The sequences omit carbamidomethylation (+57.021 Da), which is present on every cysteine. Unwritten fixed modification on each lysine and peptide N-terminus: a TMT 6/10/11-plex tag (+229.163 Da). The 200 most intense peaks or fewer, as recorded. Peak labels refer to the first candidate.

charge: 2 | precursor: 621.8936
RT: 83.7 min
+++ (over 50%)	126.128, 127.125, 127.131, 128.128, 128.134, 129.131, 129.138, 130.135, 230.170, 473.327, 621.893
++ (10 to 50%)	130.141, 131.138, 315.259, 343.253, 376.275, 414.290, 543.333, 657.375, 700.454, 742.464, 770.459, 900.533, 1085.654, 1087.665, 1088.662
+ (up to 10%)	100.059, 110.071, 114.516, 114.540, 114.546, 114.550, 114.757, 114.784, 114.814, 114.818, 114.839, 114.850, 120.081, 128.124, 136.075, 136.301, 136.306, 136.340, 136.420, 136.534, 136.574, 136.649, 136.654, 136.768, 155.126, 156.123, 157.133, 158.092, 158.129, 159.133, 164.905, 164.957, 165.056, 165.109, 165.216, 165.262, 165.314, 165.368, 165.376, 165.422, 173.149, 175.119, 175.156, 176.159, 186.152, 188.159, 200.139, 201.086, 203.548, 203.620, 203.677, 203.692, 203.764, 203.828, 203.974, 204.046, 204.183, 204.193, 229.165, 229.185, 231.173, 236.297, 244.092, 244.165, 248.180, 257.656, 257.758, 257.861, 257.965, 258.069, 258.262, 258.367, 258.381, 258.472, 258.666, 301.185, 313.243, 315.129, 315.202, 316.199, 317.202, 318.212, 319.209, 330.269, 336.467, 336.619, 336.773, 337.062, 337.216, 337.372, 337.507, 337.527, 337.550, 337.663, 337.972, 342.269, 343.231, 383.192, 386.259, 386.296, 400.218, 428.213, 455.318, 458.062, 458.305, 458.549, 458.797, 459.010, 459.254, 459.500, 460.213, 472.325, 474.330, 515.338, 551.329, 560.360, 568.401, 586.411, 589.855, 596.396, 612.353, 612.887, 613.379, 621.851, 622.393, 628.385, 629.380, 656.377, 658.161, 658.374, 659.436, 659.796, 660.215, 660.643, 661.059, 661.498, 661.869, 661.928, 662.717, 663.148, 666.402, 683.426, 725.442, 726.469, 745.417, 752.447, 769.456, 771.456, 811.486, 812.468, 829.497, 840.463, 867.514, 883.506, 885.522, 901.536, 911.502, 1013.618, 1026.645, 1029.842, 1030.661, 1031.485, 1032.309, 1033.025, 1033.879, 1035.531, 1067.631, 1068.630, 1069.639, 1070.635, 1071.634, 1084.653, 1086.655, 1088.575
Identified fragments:
376.275 → y1+
473.327 → y2+
586.411 → y3+
700.454 → y4+
829.497 → y5+
900.533 → y6+
343.253 → b1+
414.290 → b2+
543.333 → b3+
657.375 → b4+
770.459 → b5+
867.514 → b6+
455.318 → y2-H2O+
568.401 → y3-H2O+
683.426 → y4-NH3+
811.486 → y5-H2O+
812.468 → y5-NH3+
883.506 → y6-NH3+
752.447 → b5-H2O+
315.259 → a1+
386.296 → a2+
515.338 → a3+
629.380 → a4+
742.464 → a5+
612.887 → precursor-H2O++
613.379 → precursor-NH3++
621.893 → precursor++
201.086 → internal AE
244.092 → internal EN
315.129 → internal AEN
428.213 → internal AENL
230.170 → whole tag
126.128 → tag reporter
127.125 → tag reporter
127.131 → tag reporter
128.124 → tag reporter
128.128 → tag reporter
128.134 → tag reporter
129.131 → tag reporter
129.138 → tag reporter
130.135 → tag reporter
130.141 → tag reporter
131.138 → tag reporter
231.173 → whole tag M+1
474.330 → y2+ M+1
622.393 → precursor++ M+1
658.374 → b4+ M+1
771.456 → b5+ M+1
901.536 → y6+ M+1
Shortlist:
  IAENLPK	99%
Elemental formula: C51[13C]8H101N11[15N]2O15; Calculated mass: 1241.7749 Da; Precursor error: -1.8 ppm; Backbone bonds with an ion: 6 of 6; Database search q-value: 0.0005; Organism: Mus musculus

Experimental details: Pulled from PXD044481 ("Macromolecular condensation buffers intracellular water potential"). The sample was sourced from Mus musculus. Experimental condition: material: primary lung fibroblasts; tmt channels: control, hypoosmotic, hyperosmotic, low temperature, high temperature (duplicates) mixed in one run. The enzyme used for digestion was trypsin. MS/MS on Q Exactive, fragmentation by HCD.